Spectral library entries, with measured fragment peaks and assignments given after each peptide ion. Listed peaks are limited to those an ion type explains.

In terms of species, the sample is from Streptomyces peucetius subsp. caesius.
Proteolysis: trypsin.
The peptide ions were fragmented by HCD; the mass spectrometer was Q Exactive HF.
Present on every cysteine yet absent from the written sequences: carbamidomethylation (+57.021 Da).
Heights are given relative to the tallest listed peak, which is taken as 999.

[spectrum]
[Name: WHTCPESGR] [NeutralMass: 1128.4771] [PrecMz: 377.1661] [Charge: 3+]
| M/Z | Relative intensity | ion |
| ---: | ---: | ---: |
| 84.045 | 270 | imm(E-H2O) |
| 110.071 | 264 | imm(H) |
| 158.092 | 213 | y1-NH3 |
| 159.091 | 213 | imm(W) |
| 175.119 | 740 | y1 |
| 204.092 | 158 | b3-H2O 2+ |
| 215.114 | 207 | y2-NH3 |
| 227.102 | 220 | internal-PE |
| 264.132 | 209 | y5-H2O 2+ |
| 319.173 | 999 | y3 |
| 324.146 | 546 | b2 |
| 430.205 | 599 | y4-H2O |
| 448.217 | 218 | y4 |
Est. probability: 0.95

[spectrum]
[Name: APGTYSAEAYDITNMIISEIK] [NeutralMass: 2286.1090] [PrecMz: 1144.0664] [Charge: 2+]
| M/Z | Relative intensity | ion |
| ---: | ---: | ---: |
| 169.097 | 245 | b2 |
| 238.119 | 999 | internal-PGT-H2O |
| 256.129 | 576 | internal-PGT |
| 260.197 | 536 | y2 |
| 309.156 | 399 | b4-H2O |
| 327.167 | 360 | b4 |
| 371.227 | 188 | y3-H2O |
| 419.192 | 283 | internal-PGTY |
| 460.221 | 201 | internal-ITNM |
| 462.238 | 294 | a5 |
| 472.218 | 238 | b5-H2O |
| 476.272 | 962 | y4 |
| 490.231 | 224 | b5 |
| 506.226 | 198 | internal-PGTYS |
| 559.250 | 243 | b6-H2O |
| 589.355 | 760 | y5 |
| 702.441 | 292 | y6 |
| 759.331 | 192 | b8-H2O |
| 777.343 | 410 | b8 |
| 833.483 | 192 | y7 |
| 848.378 | 232 | b9 |
| 947.531 | 210 | y8 |
| 1048.570 | 478 | y9 |
| 1126.473 | 356 | b11 |
| 1161.657 | 338 | y10 |
| 1276.686 | 524 | y11 |
| 1439.747 | 581 | y12 |
| 1510.787 | 607 | y13 |
| 1639.841 | 428 | y14 |
| 1710.852 | 296 | y15 |
| 1797.907 | 372 | y16 |
Est. probability: 0.99

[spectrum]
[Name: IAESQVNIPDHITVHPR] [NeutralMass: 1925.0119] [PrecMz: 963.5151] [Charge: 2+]
| M/Z | Relative intensity | ion |
| ---: | ---: | ---: |
| 157.133 | 38 | a2 |
| 175.119 | 150 | y1 |
| 185.129 | 86 | b2 |
| 201.086 | 37 | internal-AE |
| 216.098 | 81 | internal-SQ |
| 228.134 | 33 | internal-QV |
| 272.172 | 212 | y2 |
| 314.171 | 82 | b3 |
| 315.167 | 57 | internal-SQV |
| 327.129 | 31 | internal-ESQ-H2O |
| 345.139 | 30 | internal-ESQ |
| 401.205 | 36 | b4 |
| 409.230 | 172 | y3 |
| 416.179 | 33 | internal-AESQ |
| 429.208 | 31 | internal-SQVN |
| 529.262 | 61 | b5 |
| 536.284 | 35 | y9 2+ |
| 609.347 | 135 | y5 |
| 628.330 | 54 | b6 |
| 722.425 | 52 | y6 |
| 725.344 | 49 | b7-NH3 |
| 742.378 | 87 | b7 |
| 855.458 | 64 | b8 |
| 859.491 | 313 | y7 |
| 954.993 | 45 | p-NH3 2+ |
| 974.509 | 34 | y8 |
| 1054.541 | 48 | y9-NH3 |
| 1071.571 | 999 | y9 |
| 1184.653 | 114 | y10 |
| 1298.699 | 273 | y11 |
| 1397.759 | 110 | y12 |
Est. probability: 0.99

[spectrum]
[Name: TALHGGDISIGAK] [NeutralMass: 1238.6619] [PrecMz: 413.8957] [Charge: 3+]
| M/Z | Relative intensity | ion |
| ---: | ---: | ---: |
| 86.097 | 999 | imm(L/I) |
| 101.072 | 156 | internal-GA-CO |
| 110.072 | 523 | imm(H) |
| 129.066 | 75 | internal-GA |
| 129.102 | 657 | y1-H2O |
| 130.087 | 200 | y1-NH3 |
| 143.118 | 76 | internal-IG-CO |
| 145.097 | 345 | a2 |
| 147.113 | 291 | y1 |
| 171.113 | 94 | internal-IG |
| 173.093 | 163 | b2 |
| 201.123 | 106 | y2-NH3 |
| 218.150 | 114 | y2 |
| 251.151 | 205 | internal-LH |
| 258.144 | 87 | y3-NH3 |
| 275.171 | 354 | y3 |
| 367.136 | 131 | internal-HGGD |
| 388.255 | 102 | y4 |
| 475.287 | 234 | y5 |
| 477.754 | 261 | y10 2+ |
| 652.301 | 217 | b7 |
| 817.437 | 173 | y9 |
Est. probability: 0.99

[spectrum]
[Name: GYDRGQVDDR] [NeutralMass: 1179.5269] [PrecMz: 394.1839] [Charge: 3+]
| M/Z | Relative intensity | ion |
| ---: | ---: | ---: |
| 136.076 | 999 | imm(Y) |
| 158.093 | 70 | y1-NH3 |
| 175.119 | 381 | y1 |
| 193.097 | 606 | a2 |
| 290.146 | 500 | y2 |
| 405.172 | 147 | y3 |
| 423.213 | 113 | y7 2+ |
| 472.216 | 148 | y8-NH3 2+ |
| 480.728 | 265 | y8 2+ |
| 504.241 | 66 | y4 |
| 671.311 | 213 | y6-H2O |
Est. probability: 0.99

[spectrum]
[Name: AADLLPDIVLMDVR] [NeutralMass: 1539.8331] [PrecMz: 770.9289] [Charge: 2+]
| M/Z | Relative intensity | ion |
| ---: | ---: | ---: |
| 143.082 | 82 | b2 |
| 175.119 | 139 | y1 |
| 183.149 | 59 | internal-LP-CO |
| 201.123 | 88 | internal-DL-CO |
| 211.144 | 105 | internal-LP |
| 213.087 | 60 | internal-PD |
| 229.119 | 57 | internal-DL |
| 258.109 | 582 | b3 |
| 274.188 | 404 | y2 |
| 300.156 | 94 | internal-ADL |
| 326.171 | 201 | internal-LPD |
| 342.203 | 67 | internal-DLL |
| 343.199 | 216 | a4 |
| 371.193 | 242 | b4 |
| 413.239 | 76 | internal-ADLL |
| 439.256 | 68 | internal-DLLP |
| 732.407 | 63 | y6 |
| 845.489 | 168 | y7 |
| 1057.572 | 999 | y9 |
| 1170.645 | 76 | y10 |
Est. probability: 0.99